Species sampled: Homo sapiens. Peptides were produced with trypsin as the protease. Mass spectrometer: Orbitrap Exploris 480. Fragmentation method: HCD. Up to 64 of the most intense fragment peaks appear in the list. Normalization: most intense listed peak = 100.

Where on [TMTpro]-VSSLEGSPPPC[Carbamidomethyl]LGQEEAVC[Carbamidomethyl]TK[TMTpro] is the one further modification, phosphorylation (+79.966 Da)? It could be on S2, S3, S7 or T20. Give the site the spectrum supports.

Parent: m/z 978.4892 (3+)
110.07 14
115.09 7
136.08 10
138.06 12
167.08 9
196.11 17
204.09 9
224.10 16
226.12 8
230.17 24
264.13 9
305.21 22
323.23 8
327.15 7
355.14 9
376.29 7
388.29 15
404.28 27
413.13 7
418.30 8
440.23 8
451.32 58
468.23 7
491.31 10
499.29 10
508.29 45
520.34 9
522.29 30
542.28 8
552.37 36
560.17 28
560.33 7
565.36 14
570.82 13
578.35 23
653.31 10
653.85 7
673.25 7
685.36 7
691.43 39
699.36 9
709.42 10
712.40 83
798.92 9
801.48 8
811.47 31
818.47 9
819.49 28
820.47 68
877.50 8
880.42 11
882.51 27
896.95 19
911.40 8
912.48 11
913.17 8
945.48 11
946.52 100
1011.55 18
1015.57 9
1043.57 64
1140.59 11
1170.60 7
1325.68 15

The site is S7, that is, [TMTpro]-VSSLEGS[Phospho]PPPC[Carbamidomethyl]LGQEEAVC[Carbamidomethyl]TK[TMTpro]. What is seen for b(3)+ at 578.35, b(4)+ at 691.43 and b(5)+ at 820.47 fits S7 and does not fit S3. The modification must be on S7, not on S2, to fit b(3)+ at 578.35, b(4)+ at 691.43 and b(5)+ at 820.47. The assignment to S7 agrees with y(2)+ at 552.37, y(3)+ at 712.40 and y(4)+ at 811.47, while the assignment to T20 does not.

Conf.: probable
Annotated peaks:
m/z 305.21: cleaved tag
m/z 355.14: internal PPC[Carbamidomethyl]
m/z 376.29: a(1)+
m/z 404.28: b(1)+
m/z 451.32: y(1)+
m/z 468.23: internal PPC[Carbamidomethyl]L
m/z 491.31: b(2)+
m/z 552.37: y(2)+
m/z 560.33: b(3)-H2O+
m/z 578.35: b(3)+
m/z 653.31: internal PPC[Carbamidomethyl]LGQ
m/z 691.43: b(4)+
m/z 712.40: y(3)+
m/z 811.47: y(4)+
m/z 820.47: b(5)+
m/z 877.50: b(6)+
m/z 882.51: y(5)+
m/z 896.95: y(13)++
m/z 945.48: y(14)++
m/z 946.52: b(7)-H3PO4+
m/z 1011.55: y(6)+
m/z 1043.57: b(8)-H3PO4+
m/z 1140.59: y(7)+
m/z 1325.68: y(9)+